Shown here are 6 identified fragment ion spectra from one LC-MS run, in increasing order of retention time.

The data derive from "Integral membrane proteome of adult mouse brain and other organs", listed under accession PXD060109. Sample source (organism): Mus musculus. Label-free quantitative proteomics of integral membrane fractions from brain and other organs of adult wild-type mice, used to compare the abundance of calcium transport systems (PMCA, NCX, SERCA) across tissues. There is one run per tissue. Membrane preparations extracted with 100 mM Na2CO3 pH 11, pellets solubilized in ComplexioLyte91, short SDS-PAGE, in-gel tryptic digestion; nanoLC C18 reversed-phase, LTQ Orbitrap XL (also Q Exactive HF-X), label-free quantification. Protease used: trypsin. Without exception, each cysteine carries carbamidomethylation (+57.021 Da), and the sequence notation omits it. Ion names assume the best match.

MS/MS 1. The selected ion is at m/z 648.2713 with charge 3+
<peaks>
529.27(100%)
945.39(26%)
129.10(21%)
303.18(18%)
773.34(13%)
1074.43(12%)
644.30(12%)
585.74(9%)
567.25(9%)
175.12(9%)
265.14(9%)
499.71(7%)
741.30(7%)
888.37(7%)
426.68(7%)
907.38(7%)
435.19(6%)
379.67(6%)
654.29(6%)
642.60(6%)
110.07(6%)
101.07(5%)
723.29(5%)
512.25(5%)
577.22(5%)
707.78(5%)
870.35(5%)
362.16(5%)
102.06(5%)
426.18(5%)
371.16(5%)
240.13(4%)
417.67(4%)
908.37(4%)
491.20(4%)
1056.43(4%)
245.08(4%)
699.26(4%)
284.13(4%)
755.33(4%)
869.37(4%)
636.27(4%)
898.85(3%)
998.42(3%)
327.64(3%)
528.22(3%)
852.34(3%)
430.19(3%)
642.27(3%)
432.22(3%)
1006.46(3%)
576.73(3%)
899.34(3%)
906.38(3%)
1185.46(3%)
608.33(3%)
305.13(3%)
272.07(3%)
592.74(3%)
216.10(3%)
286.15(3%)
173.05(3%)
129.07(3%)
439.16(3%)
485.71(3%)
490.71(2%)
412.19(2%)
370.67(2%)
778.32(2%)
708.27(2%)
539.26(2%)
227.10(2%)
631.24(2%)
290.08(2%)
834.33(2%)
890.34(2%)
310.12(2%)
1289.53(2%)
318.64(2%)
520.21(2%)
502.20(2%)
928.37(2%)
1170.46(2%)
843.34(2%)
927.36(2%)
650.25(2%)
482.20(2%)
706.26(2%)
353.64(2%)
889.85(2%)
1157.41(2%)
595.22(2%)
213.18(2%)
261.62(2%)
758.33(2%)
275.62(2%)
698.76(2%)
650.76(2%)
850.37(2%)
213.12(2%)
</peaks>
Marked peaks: y1 (175.12), y2 (303.18), y3 (432.22), y4 (529.27), y4++ (265.14), y5 (644.30), y6 (773.34), y7 (888.37), y8 (945.39), y9 (1074.43), y11 (1289.53), y15++ (843.34), b4 (430.19), b5 (567.25), b5++ (284.13), b6 (654.29), b6++ (327.64), b7++ (371.16), b8 (869.37), b8++ (435.19), b9 (998.42), b9++ (499.71), b10++ (528.22), b11 (1170.46), b11++ (585.74), b13++ (707.78), y2-NH3 (286.15), y4-NH3 (512.25), y6-H2O (755.33), y9-H2O (1056.43), y10-NH3 (1185.46), y10-H2O++ (592.74), y15-H2O++ (834.33), y16-H2O++ (898.85), y16-NH3++ (899.34), b2-H2O (240.13), b5-NH3++ (275.62), b6-H2O (636.27), b6-H2O++ (318.64), b7-H2O++ (362.16), b8-H2O++ (426.18), b8-NH3++ (426.68), b9-H2O++ (490.71), b9-NH3++ (491.20), b11-H2O++ (576.73), b11-NH3++ (577.22), b13-H2O++ (698.76), b13-NH3++ (699.26), a5 (539.26), p-H2O+++ (642.27), p-NH3+++ (642.60), int. GD (173.05), int. SQ (216.10), int. PE (227.10), int. DE (245.08), int. EGDH (439.16), imm. Q (101.07), imm. E (102.06), imm. H (110.07)
Candidate: KEGDHSSQEGDEDPEQR (prob. 0.99)
Precursor mass error: -0.8 ppm
Species: Mus musculus

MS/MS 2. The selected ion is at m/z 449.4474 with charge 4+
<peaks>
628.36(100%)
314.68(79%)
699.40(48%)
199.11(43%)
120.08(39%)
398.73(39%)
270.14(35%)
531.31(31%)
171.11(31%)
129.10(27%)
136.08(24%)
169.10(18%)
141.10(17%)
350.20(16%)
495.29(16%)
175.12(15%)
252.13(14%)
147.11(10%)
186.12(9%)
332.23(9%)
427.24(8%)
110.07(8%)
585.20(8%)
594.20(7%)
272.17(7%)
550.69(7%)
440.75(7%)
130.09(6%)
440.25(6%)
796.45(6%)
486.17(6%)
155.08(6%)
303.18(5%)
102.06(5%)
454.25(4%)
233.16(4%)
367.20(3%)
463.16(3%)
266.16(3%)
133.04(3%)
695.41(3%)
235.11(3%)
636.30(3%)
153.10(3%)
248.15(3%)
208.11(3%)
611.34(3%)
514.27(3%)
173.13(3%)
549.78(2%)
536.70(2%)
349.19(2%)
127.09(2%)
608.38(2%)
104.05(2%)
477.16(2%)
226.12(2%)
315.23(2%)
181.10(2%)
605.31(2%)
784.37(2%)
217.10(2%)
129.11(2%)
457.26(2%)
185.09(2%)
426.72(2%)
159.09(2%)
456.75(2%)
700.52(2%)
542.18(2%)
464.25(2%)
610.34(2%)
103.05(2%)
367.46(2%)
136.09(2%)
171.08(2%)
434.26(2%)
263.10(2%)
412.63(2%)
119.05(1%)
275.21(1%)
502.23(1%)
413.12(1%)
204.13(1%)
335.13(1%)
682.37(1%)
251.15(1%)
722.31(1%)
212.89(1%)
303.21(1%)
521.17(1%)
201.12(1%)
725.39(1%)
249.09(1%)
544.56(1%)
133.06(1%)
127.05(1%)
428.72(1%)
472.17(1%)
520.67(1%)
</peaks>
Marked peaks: y1 (147.11), y2 (275.21), y3 (332.23), y4 (495.29), y4++ (248.15), y5 (608.38), y6 (695.41), b2 (263.10), b7++ (486.17), b8++ (550.69), b8+++ (367.46), b9++ (594.20), y1-H2O (129.10), y1-NH3 (130.09), b4-H2O (542.18), b7-H2O++ (477.16), b9-H2O++ (585.20), a2 (235.11), imm. E (102.06), imm. H (110.07), imm. F (120.08), imm. C(cam) (133.04), imm. Y (136.08)
Candidate: FDCHHCNESLYGKK (prob. 0.99)
Precursor mass error: -0.5 ppm
Species: Mus musculus

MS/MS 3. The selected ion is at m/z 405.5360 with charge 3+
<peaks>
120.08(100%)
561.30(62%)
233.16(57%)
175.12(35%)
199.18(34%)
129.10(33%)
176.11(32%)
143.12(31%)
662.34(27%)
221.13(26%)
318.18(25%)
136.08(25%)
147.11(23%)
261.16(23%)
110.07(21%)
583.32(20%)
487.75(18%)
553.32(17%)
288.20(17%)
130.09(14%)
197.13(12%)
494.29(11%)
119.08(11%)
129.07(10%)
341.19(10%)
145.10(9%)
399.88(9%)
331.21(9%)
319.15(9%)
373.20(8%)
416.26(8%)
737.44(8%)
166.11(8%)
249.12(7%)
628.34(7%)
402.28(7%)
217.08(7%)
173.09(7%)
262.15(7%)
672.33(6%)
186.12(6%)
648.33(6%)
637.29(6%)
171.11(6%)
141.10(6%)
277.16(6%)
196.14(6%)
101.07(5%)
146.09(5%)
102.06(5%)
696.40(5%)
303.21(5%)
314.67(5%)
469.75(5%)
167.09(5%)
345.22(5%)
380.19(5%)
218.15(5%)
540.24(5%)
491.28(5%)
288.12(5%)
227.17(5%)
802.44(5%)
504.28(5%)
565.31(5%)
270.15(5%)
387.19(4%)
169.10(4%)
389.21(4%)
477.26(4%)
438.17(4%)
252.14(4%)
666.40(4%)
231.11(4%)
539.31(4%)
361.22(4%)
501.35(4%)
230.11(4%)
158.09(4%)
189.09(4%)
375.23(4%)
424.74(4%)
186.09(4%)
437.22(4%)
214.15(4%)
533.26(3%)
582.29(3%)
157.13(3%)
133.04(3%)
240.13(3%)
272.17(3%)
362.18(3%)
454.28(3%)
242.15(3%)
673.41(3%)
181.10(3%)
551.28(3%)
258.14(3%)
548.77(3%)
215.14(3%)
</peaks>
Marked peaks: y1 (175.12), y2 (288.20), y3 (416.26), y4 (553.32), y4++ (277.16), y5 (666.40), y6 (737.44), y8++ (477.26), y1-NH3 (158.09), y7-H2O++ (424.74), y9-NH3++ (548.77), imm. Q (101.07), imm. E (102.06), imm. H (110.07), imm. C(cam) (133.04)
Candidate: TCSEAIHQLR (prob. 0.90)
Precursor mass error: -1.0 ppm
Species: Mus musculus

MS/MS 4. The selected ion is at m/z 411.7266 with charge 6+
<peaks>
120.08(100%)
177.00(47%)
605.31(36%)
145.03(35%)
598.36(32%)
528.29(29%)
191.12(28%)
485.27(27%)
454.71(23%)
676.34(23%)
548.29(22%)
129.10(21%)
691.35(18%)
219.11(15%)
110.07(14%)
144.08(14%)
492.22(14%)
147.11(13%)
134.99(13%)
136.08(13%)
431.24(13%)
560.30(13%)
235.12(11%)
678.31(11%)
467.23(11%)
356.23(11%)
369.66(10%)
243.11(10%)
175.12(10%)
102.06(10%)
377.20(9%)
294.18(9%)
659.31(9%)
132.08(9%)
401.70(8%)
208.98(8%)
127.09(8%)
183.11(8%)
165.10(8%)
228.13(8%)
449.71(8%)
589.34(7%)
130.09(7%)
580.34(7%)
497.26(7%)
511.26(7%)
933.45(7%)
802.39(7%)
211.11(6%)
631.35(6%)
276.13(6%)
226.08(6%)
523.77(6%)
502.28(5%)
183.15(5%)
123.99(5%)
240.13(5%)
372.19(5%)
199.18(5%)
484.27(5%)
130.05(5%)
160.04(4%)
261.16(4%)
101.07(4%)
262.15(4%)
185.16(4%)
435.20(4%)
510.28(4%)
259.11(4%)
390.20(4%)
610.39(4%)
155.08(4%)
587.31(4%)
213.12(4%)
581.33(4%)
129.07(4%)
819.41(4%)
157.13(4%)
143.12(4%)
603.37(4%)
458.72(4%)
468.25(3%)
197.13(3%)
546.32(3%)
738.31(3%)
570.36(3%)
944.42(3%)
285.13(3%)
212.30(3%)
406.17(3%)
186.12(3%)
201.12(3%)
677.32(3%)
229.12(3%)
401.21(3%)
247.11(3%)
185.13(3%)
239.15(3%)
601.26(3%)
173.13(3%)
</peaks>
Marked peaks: y1 (147.11), y5 (546.32), y9++ (484.27), y11++ (589.34), b5 (601.26), b6 (738.31), b6++ (369.66), b8++ (454.71), b9++ (511.26), y1-H2O (129.10), y1-NH3 (130.09), imm. E (102.06), imm. H (110.07)
Candidate: RAEDEHLGILGPPIHANVGDKVK (prob. 0.90)
Precursor mass error: -1.1 ppm
Species: Mus musculus
Probable co-eluting peptide: KQVEILNQYPHFK (4+), giving y2 (294.18), b3 (356.23), y3 (431.24), b4 (485.27), y4 (528.29), b5 (598.36), y5 (691.35), y6 (819.41), y7 (933.45)

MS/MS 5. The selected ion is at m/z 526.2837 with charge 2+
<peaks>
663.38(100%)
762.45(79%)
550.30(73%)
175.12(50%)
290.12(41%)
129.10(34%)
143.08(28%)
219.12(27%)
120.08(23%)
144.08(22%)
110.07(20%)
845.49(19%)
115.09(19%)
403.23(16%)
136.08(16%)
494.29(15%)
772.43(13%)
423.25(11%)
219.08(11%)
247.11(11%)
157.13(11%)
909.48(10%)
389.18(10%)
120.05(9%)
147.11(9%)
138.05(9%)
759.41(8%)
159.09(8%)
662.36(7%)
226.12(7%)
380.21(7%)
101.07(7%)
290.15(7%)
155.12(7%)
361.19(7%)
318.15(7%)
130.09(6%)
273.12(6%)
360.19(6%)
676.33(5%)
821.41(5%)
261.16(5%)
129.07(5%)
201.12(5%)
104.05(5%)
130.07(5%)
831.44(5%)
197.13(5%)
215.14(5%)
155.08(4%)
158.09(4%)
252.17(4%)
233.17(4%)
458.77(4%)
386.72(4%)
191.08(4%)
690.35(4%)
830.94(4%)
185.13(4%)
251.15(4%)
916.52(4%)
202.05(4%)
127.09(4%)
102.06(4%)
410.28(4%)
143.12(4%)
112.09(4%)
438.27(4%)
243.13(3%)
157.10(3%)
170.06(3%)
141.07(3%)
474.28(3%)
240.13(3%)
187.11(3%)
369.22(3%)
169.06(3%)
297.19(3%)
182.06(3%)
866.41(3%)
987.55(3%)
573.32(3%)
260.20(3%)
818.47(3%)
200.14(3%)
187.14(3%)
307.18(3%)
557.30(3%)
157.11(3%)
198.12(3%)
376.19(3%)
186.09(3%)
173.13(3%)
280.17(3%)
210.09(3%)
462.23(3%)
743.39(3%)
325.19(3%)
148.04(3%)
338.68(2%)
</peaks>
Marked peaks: y1 (175.12), y2 (290.15), y3 (403.23), y4 (550.30), y5 (663.38), y6 (762.45), y7 (909.48), b2 (143.08), b3 (290.12), b4 (389.18), y1-H2O (157.11), y1-NH3 (158.09), y2-NH3 (273.12), y7-CH4SO (845.49), y8-CH4SO (916.52), b3-CH4SO (226.12), b4-CH4SO (325.19), b5-CH4SO (438.27), a2 (115.09), a4 (361.19), p-CH4SO++ (494.29), int. AM[Oxidation]-CO (191.08), int. AM[Oxidation] (219.08), int. M[Oxidation]V-CO (219.12), int. LF-CO (233.17), int. M[Oxidation]V (247.11), int. LF (261.16), int. AM[Oxidation]V (318.15), int. M[Oxidation]VL (360.19), int. FLD (376.19), imm. M (104.05), imm. R-NH3 (112.09), imm. F (120.08)
Candidate: AAM[Oxidation]VLFLDR (prob. 0.99)
Precursor mass error: -0.3 ppm
Species: Mus musculus

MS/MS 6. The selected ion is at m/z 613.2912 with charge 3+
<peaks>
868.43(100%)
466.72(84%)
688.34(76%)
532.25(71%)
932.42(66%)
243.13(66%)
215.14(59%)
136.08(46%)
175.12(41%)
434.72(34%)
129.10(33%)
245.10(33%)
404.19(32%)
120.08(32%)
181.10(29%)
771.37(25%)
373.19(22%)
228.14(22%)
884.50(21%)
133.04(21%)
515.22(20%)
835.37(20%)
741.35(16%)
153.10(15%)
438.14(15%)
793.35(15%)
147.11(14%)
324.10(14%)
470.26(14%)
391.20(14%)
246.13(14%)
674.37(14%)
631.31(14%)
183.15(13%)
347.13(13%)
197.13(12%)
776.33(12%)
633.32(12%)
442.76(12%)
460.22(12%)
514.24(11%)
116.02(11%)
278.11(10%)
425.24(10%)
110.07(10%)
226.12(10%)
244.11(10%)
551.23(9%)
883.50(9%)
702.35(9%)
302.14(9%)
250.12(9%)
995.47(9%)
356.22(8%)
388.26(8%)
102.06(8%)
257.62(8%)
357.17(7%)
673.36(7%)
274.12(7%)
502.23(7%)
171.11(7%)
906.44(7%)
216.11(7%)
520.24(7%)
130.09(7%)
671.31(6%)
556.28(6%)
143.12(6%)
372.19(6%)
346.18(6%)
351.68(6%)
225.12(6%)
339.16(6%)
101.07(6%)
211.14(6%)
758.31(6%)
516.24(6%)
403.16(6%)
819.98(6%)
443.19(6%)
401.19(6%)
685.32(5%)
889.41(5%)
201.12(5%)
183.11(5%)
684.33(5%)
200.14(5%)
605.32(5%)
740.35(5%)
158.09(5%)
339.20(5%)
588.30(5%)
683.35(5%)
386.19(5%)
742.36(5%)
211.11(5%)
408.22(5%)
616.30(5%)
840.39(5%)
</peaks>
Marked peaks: y1 (175.12), y4 (404.19), y5 (532.25), y6 (631.31), y7 (688.34), y8 (835.37), y9 (932.42), y9++ (466.72), b2 (243.13), b3 (356.22), b4 (470.26), b5 (633.32), b6 (793.35), b7 (906.44), y1-NH3 (158.09), y5-H2O (514.24), y5-NH3 (515.22), y5-H2O++ (257.62), y7-NH3 (671.31), y8-CH4SO (771.37), y9-CH4SO (868.43), y9-CH4SO++ (434.72), b2-H2O (225.12), b5-NH3 (616.30), b6-NH3 (776.33), b7-NH3 (889.41), a2 (215.14), int. IP-CO (183.15), int. LN-CO (200.14), int. IP (211.14), int. LN (228.14), int. PM[Oxidation] (245.10), int. CI-CO (246.13), int. NY-CO (250.12), int. CI (274.12), int. NY (278.11), int. YC (324.10), int. ELN (357.17), int. LNY (391.20), int. NYC (438.14), int. ELNY (520.24), int. LNYC (551.23), imm. Q (101.07), imm. E (102.06), imm. C(cam) (133.04), imm. Y (136.08)
Candidate: LELNYCIPM[Oxidation]GVQGGDR (prob. 0.99)
Precursor mass error: +1.0 ppm
Species: Mus musculus